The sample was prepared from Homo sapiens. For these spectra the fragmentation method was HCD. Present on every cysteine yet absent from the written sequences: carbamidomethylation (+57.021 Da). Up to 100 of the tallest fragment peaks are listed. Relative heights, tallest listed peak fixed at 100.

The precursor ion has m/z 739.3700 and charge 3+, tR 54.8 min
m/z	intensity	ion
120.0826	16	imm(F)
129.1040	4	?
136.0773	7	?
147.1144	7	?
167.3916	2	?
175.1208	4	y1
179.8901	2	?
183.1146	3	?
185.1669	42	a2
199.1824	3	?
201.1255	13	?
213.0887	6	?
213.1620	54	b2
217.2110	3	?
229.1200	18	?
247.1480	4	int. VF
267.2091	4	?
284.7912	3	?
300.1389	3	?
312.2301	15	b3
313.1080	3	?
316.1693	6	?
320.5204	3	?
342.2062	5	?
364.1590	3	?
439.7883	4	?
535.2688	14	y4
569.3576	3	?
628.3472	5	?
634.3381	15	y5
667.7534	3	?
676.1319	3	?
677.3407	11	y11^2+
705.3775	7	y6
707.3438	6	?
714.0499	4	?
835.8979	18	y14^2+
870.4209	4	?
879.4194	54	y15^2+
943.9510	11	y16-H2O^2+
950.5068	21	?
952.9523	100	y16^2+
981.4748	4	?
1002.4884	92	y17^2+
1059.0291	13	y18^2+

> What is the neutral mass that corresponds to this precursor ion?
That works out to 2215.088 Da: (m/z − 1.00728) × 3.

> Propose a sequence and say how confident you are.
VLVFSTTDRESFEAVSSWR, probability 90%

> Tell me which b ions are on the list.
b2 and b3.

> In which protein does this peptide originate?
Ras-related protein Rab-23 (RAB23, Q9ULC3), residues 86 to 104.

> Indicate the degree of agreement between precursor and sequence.
theoretical_mz=739.3709; error=-1.3 ppm.